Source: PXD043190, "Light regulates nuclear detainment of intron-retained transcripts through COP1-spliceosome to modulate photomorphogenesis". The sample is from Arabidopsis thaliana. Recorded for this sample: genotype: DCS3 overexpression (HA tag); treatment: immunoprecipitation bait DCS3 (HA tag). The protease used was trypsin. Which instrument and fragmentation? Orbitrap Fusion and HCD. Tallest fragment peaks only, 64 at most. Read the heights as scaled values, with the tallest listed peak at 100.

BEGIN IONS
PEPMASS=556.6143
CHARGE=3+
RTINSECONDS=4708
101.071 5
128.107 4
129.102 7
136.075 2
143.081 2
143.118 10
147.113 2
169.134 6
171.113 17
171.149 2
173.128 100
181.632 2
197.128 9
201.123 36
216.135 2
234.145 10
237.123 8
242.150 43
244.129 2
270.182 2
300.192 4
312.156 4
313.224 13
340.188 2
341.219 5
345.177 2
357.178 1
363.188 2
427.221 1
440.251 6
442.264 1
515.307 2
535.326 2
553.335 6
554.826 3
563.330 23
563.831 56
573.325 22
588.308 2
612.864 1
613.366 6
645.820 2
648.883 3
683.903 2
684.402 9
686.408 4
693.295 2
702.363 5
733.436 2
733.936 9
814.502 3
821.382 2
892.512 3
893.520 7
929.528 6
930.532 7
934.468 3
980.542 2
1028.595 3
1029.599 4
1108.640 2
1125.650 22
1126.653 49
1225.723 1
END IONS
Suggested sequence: TYLDGAILKEEMER - 90%
Monoisotopic mass: 1666.8236 Da | Precursor error: -1.5 ppm | Share of listed intensity explained: 4% | Backbone bonds with an ion: 5 of 13 | Neutral mass: 1666.821 Da
What each peak is: imm(Y) = 136.075, a2 = 237.123, y10++ = 588.308, y11++ = 645.820, y12++ = 702.363, y6 = 821.382, y7 = 934.468
Probable co-eluting peptide: TVVAAVPVDKLPLESK/3 at m/z 556.00, with y1 = 147.113, b2 = 201.123, y2 = 234.145, b3 = 300.192, y3 = 363.188, b5 = 442.264, y5 = 573.325, y6 = 686.408, y7 = 814.502, y8 = 929.528, y9 = 1028.595, y10 = 1125.650